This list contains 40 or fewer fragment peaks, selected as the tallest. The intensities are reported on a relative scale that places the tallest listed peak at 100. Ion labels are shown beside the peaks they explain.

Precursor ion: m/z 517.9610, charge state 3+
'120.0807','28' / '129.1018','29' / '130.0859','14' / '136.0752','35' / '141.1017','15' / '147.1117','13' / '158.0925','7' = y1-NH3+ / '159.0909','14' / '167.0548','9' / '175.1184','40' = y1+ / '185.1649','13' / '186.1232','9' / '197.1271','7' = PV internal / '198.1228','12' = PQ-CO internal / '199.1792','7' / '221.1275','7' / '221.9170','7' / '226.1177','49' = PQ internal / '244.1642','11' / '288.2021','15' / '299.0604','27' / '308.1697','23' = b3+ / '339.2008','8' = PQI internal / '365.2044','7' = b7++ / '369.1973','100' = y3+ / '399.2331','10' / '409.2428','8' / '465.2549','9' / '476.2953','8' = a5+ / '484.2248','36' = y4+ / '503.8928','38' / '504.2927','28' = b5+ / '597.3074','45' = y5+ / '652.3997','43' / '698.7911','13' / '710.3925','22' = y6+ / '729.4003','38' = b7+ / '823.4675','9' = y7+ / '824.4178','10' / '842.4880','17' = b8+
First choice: IGHPVPQIILN(deam)HGR (confidence 0.99)
Modified residues: deamidation on N11 | Elemental formula: C70H114N22O18 | Calculated mass: 1550.8681 Da | Intensity explained: 54% | Cleavages seen: 8 of 13 | Protein match: Glomulin (Glmn, Q8BZM1) | Species: Mus musculus

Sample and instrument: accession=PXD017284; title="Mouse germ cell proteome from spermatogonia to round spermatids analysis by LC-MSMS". Derived from Mus musculus. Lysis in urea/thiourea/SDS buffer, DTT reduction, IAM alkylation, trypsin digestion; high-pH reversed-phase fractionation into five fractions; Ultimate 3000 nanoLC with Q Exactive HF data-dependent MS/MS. The sample: material: male germ cells; fraction: fraction 4. The peptides come from proteins digested with trypsin. Precursors were fragmented using HCD; instrument: Q Exactive HF.